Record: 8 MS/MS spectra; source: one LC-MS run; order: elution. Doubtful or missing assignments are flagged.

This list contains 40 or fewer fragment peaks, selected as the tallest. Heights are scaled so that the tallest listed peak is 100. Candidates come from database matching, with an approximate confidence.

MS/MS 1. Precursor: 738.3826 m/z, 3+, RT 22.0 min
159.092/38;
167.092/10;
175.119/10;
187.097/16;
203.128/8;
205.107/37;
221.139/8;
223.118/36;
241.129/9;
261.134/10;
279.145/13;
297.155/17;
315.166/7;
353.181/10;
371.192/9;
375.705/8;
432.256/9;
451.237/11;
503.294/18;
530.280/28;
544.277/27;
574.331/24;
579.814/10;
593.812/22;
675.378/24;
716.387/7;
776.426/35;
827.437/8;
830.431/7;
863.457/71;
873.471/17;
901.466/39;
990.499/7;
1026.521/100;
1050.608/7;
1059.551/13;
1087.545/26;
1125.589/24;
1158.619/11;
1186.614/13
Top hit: C[Carbamidomethyl]KRTVAGGAWVYSTTAAASVR selected as M+1
Reliability: confident, 99%
Other possibilities: none
Matched intensity: 73% | Taxon: Drosophila melanogaster | Order not fixed by the main ion series: C1-R3, T4-A6, A18-V20
What each peak is: y(1) at 175.119, y(4) at 432.256, y(5) at 503.294, y(6) at 574.331, y(7) at 675.378, y(8) at 776.426, y(9) at 863.457, y(10) at 1026.521, y(11) at 1125.589, b(3)++ at 223.118, b(6) at 716.387, b(8) at 830.431, b(9) at 901.466, b(9)++ at 451.237, b(10) at 1087.545, b(10)++ at 544.277, b(11) at 1186.614, b(11)++ at 593.812, a(9) at 873.471, a(10) at 1059.551, a(11) at 1158.619, int TAAA at 315.166, Imm-W at 159.092

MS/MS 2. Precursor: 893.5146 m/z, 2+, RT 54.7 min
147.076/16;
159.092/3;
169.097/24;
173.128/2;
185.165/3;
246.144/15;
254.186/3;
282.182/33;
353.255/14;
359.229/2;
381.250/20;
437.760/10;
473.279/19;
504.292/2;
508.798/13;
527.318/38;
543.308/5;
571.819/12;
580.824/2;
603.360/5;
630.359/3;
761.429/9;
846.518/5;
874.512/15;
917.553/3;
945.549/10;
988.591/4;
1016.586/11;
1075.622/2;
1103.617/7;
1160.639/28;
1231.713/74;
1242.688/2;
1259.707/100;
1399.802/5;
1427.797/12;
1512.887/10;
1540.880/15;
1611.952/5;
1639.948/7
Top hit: RYALVSAIAASGVPALVQ
Reliability: confident, 99%
Other possibilities: none
Mass error: -0.1 ppm | Matched intensity: 94% | Order not fixed by the main ion series: R1-L4, S6-A7, P14-A15
What each peak is: y(1) at 147.076, y(2) at 246.144, y(3) at 359.229, y(5) at 527.318, b(4) at 504.292, b(5) at 603.360, b(7) at 761.429, b(8) at 874.512, b(9) at 945.549, b(9)++ at 473.279, b(10) at 1016.586, b(10)++ at 508.798, b(11) at 1103.617, b(12) at 1160.639, b(12)++ at 580.824, b(13) at 1259.707, b(13)++ at 630.359, b(15) at 1427.797, b(16) at 1540.880, b(17) at 1639.948, b(11)-H2O++ at 543.308, b(12)-H2O++ at 571.819, b(13)-NH3 at 1242.688, a(8) at 846.518, a(9) at 917.553, a(10) at 988.591, a(11) at 1075.622, a(13) at 1231.713, a(15) at 1399.802, a(16) at 1512.887, a(17) at 1611.952, int PA at 169.097, int PAL at 282.182, int VPAL at 381.250

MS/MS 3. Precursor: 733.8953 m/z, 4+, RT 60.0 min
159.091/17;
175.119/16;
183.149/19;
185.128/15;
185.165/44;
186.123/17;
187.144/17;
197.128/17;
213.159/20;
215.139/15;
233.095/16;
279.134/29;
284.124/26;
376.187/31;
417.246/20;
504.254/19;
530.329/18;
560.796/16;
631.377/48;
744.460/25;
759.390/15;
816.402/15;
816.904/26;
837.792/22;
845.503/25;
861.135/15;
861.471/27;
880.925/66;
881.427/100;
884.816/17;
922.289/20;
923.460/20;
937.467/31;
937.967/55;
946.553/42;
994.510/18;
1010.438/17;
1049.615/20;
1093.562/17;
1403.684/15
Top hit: [Carbamidomethyl]-GDKPTTIVREFTDNELITTLTIGNVK
Reliability: unlikely, 20%
Other possibilities: GDK[Carbamidomethyl]PTTIVREFTDNELITTLTIGNVK (unlikely, 10%)
The fragments leave the site open.
What each peak is, assuming the first: y(4) at 417.246, y(5) at 530.329, y(6) at 631.377, y(7) at 744.460, y(8) at 845.503, y(9) at 946.553, b(14)++ at 816.402, b(15)++ at 880.925, b(16)++ at 937.467, b(14)++ isotope at 816.904, b(15)++ isotope at 881.427, b(16)++ isotope at 937.967

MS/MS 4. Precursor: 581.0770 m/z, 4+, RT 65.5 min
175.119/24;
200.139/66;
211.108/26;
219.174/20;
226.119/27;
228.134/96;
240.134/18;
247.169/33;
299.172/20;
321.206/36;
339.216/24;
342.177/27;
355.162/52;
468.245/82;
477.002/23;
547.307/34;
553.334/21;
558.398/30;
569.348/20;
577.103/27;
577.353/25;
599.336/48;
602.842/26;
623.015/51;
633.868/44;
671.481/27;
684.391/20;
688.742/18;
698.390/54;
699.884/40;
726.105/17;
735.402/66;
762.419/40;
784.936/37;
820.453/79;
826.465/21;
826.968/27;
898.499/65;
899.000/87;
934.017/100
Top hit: VQNIAGVAVAH[Carbamidomethyl]INGFISELRR
Reliability: probable, 85%
Other possibilities: none
Mass error: +1.1 ppm | Matched intensity: 56% | Order not fixed by the main ion series: V1-Q2, G6-V7, I12-R20
What each peak is: y(1) at 175.119, y(10)++ at 602.842, y(11)++ at 699.884, y(12)++ at 735.402, y(13)++ at 784.936, y(14)++ at 820.453, y(14)+++ at 547.307, y(16)++ at 898.499, y(16)+++ at 599.336, y(17)++ at 934.017, y(17)+++ at 623.015, b(2) at 228.134, b(3) at 342.177, b(2)-NH3 at 211.108, a(2) at 200.139, int NIA at 299.172, y(16)++ isotope at 899.000

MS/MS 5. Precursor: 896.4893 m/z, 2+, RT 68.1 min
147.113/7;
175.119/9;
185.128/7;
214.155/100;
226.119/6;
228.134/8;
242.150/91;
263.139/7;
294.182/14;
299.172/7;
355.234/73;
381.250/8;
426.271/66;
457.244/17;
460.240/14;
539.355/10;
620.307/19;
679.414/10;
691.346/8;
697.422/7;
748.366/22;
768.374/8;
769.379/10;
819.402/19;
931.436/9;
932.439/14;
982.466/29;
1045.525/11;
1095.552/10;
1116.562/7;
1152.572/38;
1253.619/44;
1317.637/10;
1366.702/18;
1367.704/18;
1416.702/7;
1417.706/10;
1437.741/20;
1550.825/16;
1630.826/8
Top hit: [Carbamidomethyl]-ALLALTGIYAGAYYFK
Reliability: likely, 75%
Other possibilities: none
What each peak is: y(1) at 147.113, y(2) at 294.182, y(3) at 457.244, y(4) at 620.307, y(5) at 691.346, y(6) at 748.366, y(7) at 819.402, y(8) at 982.466, y(9) at 1095.552, y(10) at 1152.572, y(11) at 1253.619, y(12) at 1366.702, y(13) at 1437.741, y(14) at 1550.825, b(2) at 242.150, b(3) at 355.234, b(4) at 426.271, b(5) at 539.355, b(7) at 697.422, b(7)-H2O at 679.414, a(2) at 214.155, int LA at 185.128, y(12) isotope at 1367.704

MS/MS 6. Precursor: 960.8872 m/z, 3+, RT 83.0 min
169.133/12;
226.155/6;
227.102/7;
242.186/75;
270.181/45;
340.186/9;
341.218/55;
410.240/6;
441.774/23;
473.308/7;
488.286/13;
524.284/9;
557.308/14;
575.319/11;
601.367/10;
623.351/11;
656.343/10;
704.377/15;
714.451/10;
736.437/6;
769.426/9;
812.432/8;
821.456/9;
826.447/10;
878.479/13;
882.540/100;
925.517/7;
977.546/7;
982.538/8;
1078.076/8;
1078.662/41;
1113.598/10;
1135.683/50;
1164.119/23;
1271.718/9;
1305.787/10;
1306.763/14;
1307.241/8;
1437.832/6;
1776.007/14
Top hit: [Carbamidomethyl]-LVAFSFVGVKPEIMGIGPVPAIQNVLK
Reliability: likely, 75%
Other possibilities: none
What each peak is: y(4) at 473.308, y(5) at 601.367, y(6) at 714.451, y(8) at 882.540, y(8)++ at 441.774, y(10) at 1078.662, y(11) at 1135.683, y(13) at 1305.787, y(17) at 1776.007, b(2) at 270.181, b(3) at 341.218, b(4) at 488.286, b(5) at 575.319, b(7) at 821.456, b(8) at 878.479, b(9) at 977.546, b(5)-H2O at 557.308, b(6)-H2O at 704.377, a(2) at 242.186, int KP at 226.155, int PE at 227.102, int PEI at 340.186, int PAIQ at 410.240, int PAIQN at 524.284, int PAIQNV at 623.351

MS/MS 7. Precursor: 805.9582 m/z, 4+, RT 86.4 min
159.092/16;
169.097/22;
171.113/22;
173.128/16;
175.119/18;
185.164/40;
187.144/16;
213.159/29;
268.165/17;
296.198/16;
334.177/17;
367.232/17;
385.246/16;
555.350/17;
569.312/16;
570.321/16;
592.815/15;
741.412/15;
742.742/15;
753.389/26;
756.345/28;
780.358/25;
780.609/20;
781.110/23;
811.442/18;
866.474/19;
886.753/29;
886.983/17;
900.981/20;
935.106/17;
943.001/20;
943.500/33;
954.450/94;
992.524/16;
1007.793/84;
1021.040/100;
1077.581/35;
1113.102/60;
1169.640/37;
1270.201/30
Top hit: VLTAAGGLSLLALGVYTAK[Carbamidomethyl]GATGVVSRYVEAR
Reliability: unlikely, 30%
Other possibilities: none
What each peak is: y(1) at 175.119, y(17)++ at 943.001, y(18)++ at 992.524, y(19)++ at 1021.040, y(20)++ at 1077.581, y(21)++ at 1113.102, y(22)++ at 1169.640, b(2) at 213.159, b(4) at 385.246, b(7) at 570.321, b(3)-H2O at 296.198, b(4)-H2O at 367.232, a(2) at 185.164, y(17)++ isotope at 943.500

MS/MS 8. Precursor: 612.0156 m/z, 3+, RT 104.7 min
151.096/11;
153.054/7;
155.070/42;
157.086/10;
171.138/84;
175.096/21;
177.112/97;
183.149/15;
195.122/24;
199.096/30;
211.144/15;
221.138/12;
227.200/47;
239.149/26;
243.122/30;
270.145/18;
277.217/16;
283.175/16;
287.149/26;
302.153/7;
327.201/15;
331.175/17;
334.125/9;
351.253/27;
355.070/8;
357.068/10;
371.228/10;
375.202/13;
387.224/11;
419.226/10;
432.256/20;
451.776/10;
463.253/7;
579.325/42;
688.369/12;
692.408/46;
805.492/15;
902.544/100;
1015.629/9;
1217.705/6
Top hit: SSLVVMAMLPIIFGSIR
Reliability: confident, 99%
Other possibilities: none
Mass error: -0.4 ppm | Matched intensity: 32% | Taxon: Drosophila melanogaster | Order not fixed by the main ion series: S1-V4, V5-M6, G14-R17
What each peak is: y(4) at 432.256, y(5) at 579.325, y(6) at 692.408, y(7) at 805.492, y(8) at 902.544, y(8)++ at 451.776, y(9) at 1015.629, y(11) at 1217.705, b(4) at 387.224, b(7) at 688.369, b(3)-H2O at 270.145, int VMA at 302.153, int MAM at 334.125

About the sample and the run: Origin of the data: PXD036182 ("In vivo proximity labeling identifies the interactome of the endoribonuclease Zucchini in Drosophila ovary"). Material from Drosophila melanogaster was analysed. TurboID proximity labeling in Drosophila ovaries was used to map the proximal proteome of the piRNA biogenesis endoribonuclease Zucchini (Zuc). Biotinylated peptides from ovaries expressing Zuc-TurboID were compared with a control TurboID construct, here a nuclear export signal (NES) TurboID. Sample conditions: material: ovary; genotype: transgenic Zucchini-TurboID; treatment: bait: Zucchini-TurboID; extract: streptavidin-enriched biotinylated peptides. Digestion enzyme: trypsin. Spectra from Orbitrap Eclipse, fragmentation method HCD.